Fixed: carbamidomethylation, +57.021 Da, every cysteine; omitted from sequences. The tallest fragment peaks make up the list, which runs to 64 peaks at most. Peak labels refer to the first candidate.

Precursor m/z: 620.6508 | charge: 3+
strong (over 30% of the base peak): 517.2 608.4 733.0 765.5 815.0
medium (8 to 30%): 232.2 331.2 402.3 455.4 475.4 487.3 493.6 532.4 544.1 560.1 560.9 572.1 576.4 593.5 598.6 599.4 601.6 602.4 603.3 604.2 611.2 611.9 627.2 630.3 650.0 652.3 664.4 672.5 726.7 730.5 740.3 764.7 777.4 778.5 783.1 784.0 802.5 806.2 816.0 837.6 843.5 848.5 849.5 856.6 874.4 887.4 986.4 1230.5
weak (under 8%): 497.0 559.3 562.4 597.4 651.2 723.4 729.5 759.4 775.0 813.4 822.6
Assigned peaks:
232.2,y2
331.2,y3
402.3,y4
487.3,y9++
493.6,b9++
517.2,y5
560.9,y10++
608.4,y11-H2O++
627.2,b6
630.3,y6
672.5,b12++
723.4,b7-NH3
740.3,b7
759.4,y7
765.5,b14++
802.5,y14++
815.0,b15++
843.5,b16++
874.4,y8
887.4,b8
986.4,b9
1230.5,b11
Rank 1: ANAPCILFVDEIDAVGR
ID confidence: 99%
Modified residues: only the fixed ones; Calculated monoisotopic mass: 1858.9247 Da; Share of listed intensity explained: 47%; Bonds covered: 12 of 16; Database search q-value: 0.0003; Measured neutral mass: 1858.931 Da; Residues the ladder does not order: A1-A3, P4-I6

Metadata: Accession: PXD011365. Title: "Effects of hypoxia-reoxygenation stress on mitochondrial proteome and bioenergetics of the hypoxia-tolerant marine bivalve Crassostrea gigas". The biological material was derived from Magallana gigas. Recorded for this sample: material: gill mitochondria; extract: phosphoprotein-enriched mitochondrial proteins. Digestion was done with trypsin. Ion dissociation was performed by CID. The fragment scans are low resolution (about ±0.5 m/z).